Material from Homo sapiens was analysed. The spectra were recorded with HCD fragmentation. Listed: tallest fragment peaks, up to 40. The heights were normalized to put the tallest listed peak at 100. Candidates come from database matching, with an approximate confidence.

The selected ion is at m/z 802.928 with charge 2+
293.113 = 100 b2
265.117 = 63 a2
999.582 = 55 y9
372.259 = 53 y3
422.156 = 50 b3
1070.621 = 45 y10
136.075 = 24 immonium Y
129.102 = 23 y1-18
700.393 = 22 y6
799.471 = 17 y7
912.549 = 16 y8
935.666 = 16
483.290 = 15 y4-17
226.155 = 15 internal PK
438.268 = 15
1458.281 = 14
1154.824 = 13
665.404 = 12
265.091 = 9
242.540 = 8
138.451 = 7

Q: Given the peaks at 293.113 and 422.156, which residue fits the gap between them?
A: Here the gap is 129.043, a match for glutamate (E) with its residue mass of 129.043.

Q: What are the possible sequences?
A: YEEIASLVAEQPKK
Assignment confidence: almost certain, 99%
Could also be: none found

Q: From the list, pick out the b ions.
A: b2 and b3.

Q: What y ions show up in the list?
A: y3, y6, y7, y8, y9 and y10.